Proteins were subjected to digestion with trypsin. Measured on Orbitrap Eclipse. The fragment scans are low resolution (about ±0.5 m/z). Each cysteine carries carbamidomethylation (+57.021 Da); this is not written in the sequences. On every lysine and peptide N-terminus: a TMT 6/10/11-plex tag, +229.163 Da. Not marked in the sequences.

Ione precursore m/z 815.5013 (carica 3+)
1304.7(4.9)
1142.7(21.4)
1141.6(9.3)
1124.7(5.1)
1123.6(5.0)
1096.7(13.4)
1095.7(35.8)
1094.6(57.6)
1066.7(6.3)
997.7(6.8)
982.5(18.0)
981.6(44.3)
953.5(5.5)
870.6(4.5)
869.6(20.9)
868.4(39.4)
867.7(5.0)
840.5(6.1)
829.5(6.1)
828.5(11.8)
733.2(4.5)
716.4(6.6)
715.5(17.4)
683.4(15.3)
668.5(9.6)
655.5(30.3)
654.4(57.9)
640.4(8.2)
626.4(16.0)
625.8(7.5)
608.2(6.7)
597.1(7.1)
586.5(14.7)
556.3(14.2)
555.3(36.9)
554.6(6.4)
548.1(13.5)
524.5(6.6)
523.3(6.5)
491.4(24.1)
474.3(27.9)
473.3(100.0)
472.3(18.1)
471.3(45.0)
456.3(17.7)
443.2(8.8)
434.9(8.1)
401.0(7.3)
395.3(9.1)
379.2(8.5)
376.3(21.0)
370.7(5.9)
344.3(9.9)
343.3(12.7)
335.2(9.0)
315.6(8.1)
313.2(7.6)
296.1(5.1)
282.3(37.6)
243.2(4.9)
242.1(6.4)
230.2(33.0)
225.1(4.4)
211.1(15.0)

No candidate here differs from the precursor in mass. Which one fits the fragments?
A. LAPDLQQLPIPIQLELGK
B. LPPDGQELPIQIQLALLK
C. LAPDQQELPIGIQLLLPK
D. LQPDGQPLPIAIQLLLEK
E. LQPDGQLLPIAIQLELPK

Answer: E (LQPDGQLLPIAIQLELPK). The matched b and y ions number 5 for A, 4 for B, 8 for C, 5 for D and 12 for E.

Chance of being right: 99%
Assigned peaks:
473.3,y2
1094.6,b8
471.3,b2
981.6,b7
868.4,b6
1095.7,b8 M+1
474.3,y2 M+1
491.4,b7 2+
376.3,y1
869.6,b6 M+1
472.3,b2 M+1
982.5,b7 M+1
456.3,y2-NH3
715.5,y4
683.4,b4
586.5,y3
548.1,b8 2+
343.3,b1
828.5,y5
443.2,a2
434.9,b6 2+
716.4,y4 M+1
1066.7,a8
829.5,y5 M+1
840.5,a6
370.7,b5 2+
1123.6,y8-NH3
1304.7,b10